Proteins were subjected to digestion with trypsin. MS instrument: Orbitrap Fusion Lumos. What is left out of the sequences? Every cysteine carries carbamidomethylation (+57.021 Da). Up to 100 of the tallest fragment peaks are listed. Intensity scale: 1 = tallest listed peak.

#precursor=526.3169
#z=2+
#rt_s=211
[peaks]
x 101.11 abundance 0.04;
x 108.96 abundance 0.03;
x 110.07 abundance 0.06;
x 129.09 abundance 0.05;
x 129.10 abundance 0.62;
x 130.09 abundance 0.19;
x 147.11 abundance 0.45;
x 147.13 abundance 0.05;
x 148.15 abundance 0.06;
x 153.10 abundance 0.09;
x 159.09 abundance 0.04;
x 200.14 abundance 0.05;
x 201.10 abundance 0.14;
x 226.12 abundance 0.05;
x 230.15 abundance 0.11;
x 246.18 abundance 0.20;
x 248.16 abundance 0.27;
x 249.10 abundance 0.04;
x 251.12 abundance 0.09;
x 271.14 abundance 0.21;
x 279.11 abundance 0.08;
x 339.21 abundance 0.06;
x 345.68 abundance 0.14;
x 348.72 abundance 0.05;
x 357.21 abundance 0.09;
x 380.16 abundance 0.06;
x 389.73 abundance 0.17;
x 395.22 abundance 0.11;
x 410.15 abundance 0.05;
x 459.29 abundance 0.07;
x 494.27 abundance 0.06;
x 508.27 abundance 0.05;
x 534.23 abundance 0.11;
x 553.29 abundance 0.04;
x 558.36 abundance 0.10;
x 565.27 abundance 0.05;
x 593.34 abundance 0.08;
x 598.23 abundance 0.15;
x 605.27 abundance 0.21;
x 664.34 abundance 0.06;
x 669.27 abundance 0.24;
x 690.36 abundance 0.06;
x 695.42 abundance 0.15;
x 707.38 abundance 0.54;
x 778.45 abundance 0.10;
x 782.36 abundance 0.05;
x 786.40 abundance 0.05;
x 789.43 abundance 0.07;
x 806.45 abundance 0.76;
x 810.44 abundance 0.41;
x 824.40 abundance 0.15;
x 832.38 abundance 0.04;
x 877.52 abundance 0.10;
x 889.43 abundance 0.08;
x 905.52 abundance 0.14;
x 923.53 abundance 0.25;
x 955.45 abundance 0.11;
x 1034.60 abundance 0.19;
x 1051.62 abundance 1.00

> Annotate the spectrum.
- y1 +K, 147.11
- y2 +V, 246.18
- y4 +NV, 459.29
- y4^2, 230.15
- y5 +V, 558.36
- y6 +H, 695.42
- y7 +D, 810.44
- y8 +L, 923.53
- b3 +KLD, 357.21
- b4 +H, 494.27
- b5 +V, 593.34
- b6 +N, 707.38
- b7 +V, 806.45
- b8 +V, 905.52
- y1-H2O, 129.10
- y1-NH3, 130.09
- b3-H2O, 339.21
- b6-NH3, 690.36
- b6-NH3^2, 345.68
- b7-NH3, 789.43
- a1, 101.11
- a7, 778.45
- a8, 877.52
- precursor, 1051.62
- immonium H, 110.07

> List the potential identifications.
KLDHVNVVK
P(correct): 99%

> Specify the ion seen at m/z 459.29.
m/z 459.29 = y4; the last 4 residues (NVVK), charge 1+.